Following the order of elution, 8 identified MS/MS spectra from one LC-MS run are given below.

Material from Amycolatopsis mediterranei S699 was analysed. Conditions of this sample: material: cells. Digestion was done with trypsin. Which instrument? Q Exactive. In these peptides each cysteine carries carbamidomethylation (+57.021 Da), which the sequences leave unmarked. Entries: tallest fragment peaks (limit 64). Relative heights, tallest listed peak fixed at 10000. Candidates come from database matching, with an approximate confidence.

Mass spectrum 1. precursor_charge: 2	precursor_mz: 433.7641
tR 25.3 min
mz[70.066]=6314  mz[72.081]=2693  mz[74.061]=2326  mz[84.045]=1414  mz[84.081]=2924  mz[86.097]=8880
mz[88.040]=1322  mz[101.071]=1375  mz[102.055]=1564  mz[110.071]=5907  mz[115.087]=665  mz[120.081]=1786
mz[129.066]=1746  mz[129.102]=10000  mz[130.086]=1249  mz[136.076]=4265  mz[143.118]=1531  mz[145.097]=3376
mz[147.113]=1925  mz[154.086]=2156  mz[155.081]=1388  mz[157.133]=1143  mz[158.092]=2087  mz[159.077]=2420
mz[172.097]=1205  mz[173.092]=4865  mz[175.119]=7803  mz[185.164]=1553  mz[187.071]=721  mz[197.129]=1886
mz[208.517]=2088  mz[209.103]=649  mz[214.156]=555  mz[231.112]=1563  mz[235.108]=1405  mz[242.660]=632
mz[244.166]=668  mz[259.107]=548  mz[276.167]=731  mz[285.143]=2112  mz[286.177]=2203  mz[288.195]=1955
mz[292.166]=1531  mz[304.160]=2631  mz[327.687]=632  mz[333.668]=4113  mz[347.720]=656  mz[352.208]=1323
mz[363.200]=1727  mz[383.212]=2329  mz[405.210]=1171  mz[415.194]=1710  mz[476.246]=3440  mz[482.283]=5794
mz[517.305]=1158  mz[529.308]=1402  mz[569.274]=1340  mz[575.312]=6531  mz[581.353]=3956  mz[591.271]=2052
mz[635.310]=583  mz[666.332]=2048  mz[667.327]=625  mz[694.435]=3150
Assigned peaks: 72.08 -> V immonium, 74.06 -> a1, 86.10 -> L/I immonium, 110.07 -> H immonium, 145.10 -> a2, 155.08 -> b2-H2O, 158.09 -> y1-NH3, 173.09 -> b2, 175.12 -> y1, 286.18 -> b3, 347.72 -> y6++, 383.21 -> y3, 482.28 -> y4, 581.35 -> y5, 694.44 -> y6
Suggested sequence: TALVVAHR
Assignment confidence: 0.99
Error: +0.3 ppm; Bond coverage: 5 of 7

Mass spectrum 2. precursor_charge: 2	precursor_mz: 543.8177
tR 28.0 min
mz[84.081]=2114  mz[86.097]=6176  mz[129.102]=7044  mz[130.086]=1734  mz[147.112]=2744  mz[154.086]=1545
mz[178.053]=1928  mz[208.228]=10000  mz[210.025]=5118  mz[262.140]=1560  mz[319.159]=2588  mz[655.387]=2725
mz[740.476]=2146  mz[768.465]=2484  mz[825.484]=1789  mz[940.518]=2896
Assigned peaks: 84.08 -> K-NH3 immonium, 86.10 -> L/I immonium, 129.10 -> y1-H2O, 130.09 -> y1-NH3, 147.11 -> y1, 262.14 -> y2, 319.16 -> y3, 655.39 -> b6, 740.48 -> a7, 768.47 -> b7, 825.48 -> b8, 940.52 -> b9
Suggested sequence: RLVQSAIGDK
Assignment confidence: 0.90
Error: +1.4 ppm; Bond coverage: 4 of 9

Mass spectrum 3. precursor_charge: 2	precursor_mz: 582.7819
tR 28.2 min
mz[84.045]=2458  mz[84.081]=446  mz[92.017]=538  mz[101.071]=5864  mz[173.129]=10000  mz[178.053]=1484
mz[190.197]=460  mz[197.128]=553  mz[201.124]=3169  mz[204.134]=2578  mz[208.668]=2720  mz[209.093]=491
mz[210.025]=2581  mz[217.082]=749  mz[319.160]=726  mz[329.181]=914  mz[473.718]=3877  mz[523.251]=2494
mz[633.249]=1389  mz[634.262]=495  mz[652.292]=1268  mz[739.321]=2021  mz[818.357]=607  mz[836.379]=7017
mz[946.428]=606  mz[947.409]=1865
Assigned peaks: 84.05 -> E-H2O immonium, 84.08 -> K-NH3 immonium, 101.07 -> Q immonium, 173.13 -> a2, 201.12 -> b2, 204.13 -> y2, 217.08 -> int(SE), 319.16 -> y3, 329.18 -> b3, 473.72 -> y9-H2O++, 523.25 -> y5, 633.25 -> int(PSEGFD), 652.29 -> y6, 739.32 -> y7, 836.38 -> y8, 946.43 -> y9-H2O, 947.41 -> y9-NH3
Suggested sequence: TVQPSEGFDGK
Assignment confidence: 0.99
Error: +2.9 ppm; Bond coverage: 7 of 10

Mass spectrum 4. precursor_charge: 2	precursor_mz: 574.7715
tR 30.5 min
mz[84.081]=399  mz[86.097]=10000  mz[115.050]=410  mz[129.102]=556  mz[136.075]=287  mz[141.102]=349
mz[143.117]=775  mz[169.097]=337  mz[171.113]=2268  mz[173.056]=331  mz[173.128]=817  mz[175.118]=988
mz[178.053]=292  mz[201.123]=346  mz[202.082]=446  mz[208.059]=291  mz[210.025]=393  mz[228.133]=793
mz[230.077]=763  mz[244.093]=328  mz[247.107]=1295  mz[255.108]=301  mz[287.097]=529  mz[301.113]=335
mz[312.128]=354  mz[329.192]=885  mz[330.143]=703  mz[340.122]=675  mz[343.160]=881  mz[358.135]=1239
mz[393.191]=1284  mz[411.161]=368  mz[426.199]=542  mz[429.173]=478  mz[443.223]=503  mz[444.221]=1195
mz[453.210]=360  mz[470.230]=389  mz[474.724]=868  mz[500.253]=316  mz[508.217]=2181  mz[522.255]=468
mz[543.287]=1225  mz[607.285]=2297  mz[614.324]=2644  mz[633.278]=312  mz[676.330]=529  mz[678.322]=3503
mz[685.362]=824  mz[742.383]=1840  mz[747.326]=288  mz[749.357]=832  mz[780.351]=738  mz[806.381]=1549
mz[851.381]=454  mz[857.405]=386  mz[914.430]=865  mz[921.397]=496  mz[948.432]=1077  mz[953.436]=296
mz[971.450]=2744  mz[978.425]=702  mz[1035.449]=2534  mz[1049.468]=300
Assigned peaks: 86.10 -> L/I immonium, 115.05 -> int(GG), 143.12 -> a2, 171.11 -> b2, 173.06 -> int(GD), 175.12 -> y1, 228.13 -> b3, 230.08 -> int(GGD), 244.09 -> int(DGA), 287.10 -> int(GGDG), 301.11 -> int(GDGA), 329.19 -> y3-CH4SO, 343.16 -> b4, 393.19 -> y3, 444.22 -> y4-CH4SO, 453.21 -> b6-H2O, 508.22 -> y4, 543.29 -> y5-CH4SO, 607.29 -> y5, 614.32 -> y6-CH4SO, 678.32 -> y6, 685.36 -> y7-CH4SO, 742.38 -> y8-CH4SO, 749.36 -> y7, 806.38 -> y8, 857.41 -> y9-CH4SO, 914.43 -> y10-CH4SO, 971.45 -> y11-CH4SO, 978.43 -> y10, 1035.45 -> y11
Suggested sequence: IGGDGAAVDAM(+15.99)R
Assignment confidence: 0.99
Error: -0.6 ppm; Bond coverage: 10 of 11

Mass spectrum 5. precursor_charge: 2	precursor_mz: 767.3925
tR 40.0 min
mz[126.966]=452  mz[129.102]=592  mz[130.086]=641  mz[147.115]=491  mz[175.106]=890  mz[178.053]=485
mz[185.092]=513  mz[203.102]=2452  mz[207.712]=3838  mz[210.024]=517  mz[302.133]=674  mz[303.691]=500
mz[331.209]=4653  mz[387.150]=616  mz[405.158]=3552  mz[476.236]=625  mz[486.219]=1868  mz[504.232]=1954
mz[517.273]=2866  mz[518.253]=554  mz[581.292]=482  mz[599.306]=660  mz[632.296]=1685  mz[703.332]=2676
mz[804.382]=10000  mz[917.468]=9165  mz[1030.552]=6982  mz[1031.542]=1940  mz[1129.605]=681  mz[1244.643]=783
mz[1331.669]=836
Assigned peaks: 175.11 -> a2, 185.09 -> b2-H2O, 203.10 -> b2, 302.13 -> int(SDV), 331.21 -> y3, 387.15 -> b4-H2O, 405.16 -> b4, 476.24 -> a5, 486.22 -> b5-H2O, 504.23 -> b5, 517.27 -> y5, 599.31 -> b6-H2O, 632.30 -> y6, 703.33 -> y7, 804.38 -> y8, 917.47 -> y9, 1030.55 -> y10, 1129.61 -> y11, 1244.64 -> y12, 1331.67 -> y13
Suggested sequence: TTSDVLLTADADGVR
Assignment confidence: 0.99
Error: +1.5 ppm; Bond coverage: 10 of 14

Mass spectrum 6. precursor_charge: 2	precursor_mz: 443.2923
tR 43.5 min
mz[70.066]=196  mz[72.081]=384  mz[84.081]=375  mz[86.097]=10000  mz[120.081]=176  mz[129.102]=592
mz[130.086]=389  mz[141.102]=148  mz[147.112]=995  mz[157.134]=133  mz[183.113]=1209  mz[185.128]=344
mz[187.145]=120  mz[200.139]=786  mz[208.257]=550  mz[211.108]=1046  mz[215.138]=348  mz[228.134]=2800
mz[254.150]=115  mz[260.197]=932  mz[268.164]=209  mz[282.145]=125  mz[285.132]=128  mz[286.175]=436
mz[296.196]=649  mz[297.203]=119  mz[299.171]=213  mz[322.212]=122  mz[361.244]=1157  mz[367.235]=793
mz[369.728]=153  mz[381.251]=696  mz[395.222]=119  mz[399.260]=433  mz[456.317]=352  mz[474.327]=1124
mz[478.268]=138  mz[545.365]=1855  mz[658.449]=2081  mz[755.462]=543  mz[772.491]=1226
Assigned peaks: 84.08 -> K-NH3 immonium, 86.10 -> L/I immonium, 129.10 -> y1-H2O, 130.09 -> y1-NH3, 147.11 -> y1, 157.13 -> int(LA-CO), 185.13 -> int(LA), 187.15 -> int(LT-CO), 200.14 -> a2, 211.11 -> b2-NH3, 215.14 -> int(LT), 228.13 -> b2, 260.20 -> y2, 268.16 -> int(ALT-H2O), 286.18 -> int(ALT), 299.17 -> int(NLA), 361.24 -> y3, 399.26 -> int(LALT), 456.32 -> y4-H2O, 474.33 -> y4, 545.37 -> y5, 658.45 -> y6, 755.46 -> y7-NH3, 772.49 -> y7
Suggested sequence: LNLALTLK
Assignment confidence: 0.99
Error: +0.6 ppm; Bond coverage: 7 of 7

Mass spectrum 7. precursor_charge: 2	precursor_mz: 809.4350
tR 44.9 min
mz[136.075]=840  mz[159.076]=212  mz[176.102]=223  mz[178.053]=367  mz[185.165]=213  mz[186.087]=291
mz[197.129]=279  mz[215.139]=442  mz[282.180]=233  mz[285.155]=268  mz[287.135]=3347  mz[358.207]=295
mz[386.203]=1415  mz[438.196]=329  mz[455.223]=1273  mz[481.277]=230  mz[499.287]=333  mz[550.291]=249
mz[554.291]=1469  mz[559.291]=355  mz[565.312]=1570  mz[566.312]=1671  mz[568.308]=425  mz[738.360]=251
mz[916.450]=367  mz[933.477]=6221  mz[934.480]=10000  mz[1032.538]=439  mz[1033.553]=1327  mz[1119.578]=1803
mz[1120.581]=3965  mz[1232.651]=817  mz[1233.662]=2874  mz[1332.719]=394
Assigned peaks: 136.08 -> Y immonium, 159.08 -> b2, 186.09 -> int(GQ), 197.13 -> int(VP), 285.16 -> int(GQV), 287.14 -> b3, 358.21 -> a4, 386.20 -> b4, 481.28 -> b5-H2O, 499.29 -> b5, 565.31 -> y5, 568.31 -> b6-H2O, 916.45 -> y9-NH3, 933.48 -> y9, 1032.54 -> y10, 1119.58 -> y11, 1232.65 -> y12
Suggested sequence: TGQVLSVPVGDGYLGR
Assignment confidence: 0.90
Error: +2.0 ppm; Bond coverage: 7 of 15

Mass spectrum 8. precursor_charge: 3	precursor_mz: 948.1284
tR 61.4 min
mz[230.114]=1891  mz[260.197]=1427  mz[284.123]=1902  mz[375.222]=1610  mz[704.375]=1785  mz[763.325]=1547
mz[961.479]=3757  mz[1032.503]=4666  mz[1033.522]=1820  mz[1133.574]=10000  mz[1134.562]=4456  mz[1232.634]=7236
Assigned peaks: 230.11 -> int(TQ), 260.20 -> y2, 284.12 -> b3-H2O, 375.22 -> y3, 704.38 -> y6, 763.33 -> b7, 961.48 -> y8, 1032.50 -> y9, 1133.57 -> y10, 1232.63 -> y11
Suggested sequence: ATEFENAAESFATQLVTAEQSIEDLK
Assignment confidence: 0.90
Error: +2.7 ppm; Bond coverage: 8 of 25